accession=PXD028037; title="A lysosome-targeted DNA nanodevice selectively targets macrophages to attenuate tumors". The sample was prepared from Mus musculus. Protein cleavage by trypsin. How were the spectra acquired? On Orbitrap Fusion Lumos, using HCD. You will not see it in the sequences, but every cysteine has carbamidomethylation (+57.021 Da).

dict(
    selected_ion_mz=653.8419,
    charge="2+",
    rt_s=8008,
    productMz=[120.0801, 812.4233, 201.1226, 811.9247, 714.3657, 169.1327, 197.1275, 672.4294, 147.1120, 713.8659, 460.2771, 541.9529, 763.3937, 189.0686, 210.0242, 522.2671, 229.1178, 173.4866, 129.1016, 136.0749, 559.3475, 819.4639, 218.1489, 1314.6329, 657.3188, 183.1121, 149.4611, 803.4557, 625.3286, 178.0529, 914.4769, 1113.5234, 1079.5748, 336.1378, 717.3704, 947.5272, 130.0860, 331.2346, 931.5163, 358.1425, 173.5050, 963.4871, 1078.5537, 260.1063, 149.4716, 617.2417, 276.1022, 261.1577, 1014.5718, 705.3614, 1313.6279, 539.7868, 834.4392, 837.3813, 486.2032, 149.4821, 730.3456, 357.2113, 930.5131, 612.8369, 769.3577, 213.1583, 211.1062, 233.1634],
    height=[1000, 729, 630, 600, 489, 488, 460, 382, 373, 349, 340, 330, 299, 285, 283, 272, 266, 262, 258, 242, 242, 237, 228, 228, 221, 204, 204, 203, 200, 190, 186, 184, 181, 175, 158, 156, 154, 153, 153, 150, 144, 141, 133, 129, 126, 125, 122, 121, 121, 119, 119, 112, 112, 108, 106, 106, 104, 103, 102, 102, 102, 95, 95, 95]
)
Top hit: EVM(ox)QMLVELAK, 65% or EVMQM(ox)LVELAK, 35%
Observed mass: 1305.669 Da
What each peak is (first sequence):
147.1120,y1+
218.1489,y2+
331.2346,y3+
460.2771,y4+
559.3475,y5+
672.4294,y6+
803.4557,y7+
931.5163,y8+
1078.5537,y9+
539.7868,y9++
229.1178,b2+
129.1016,y1-H2O+
130.0860,y1-NH3+
211.1062,b2-H2O+
358.1425,b3-H2O+
486.2032,b4-H2O+
617.2417,b5-H2O+
201.1226,a2+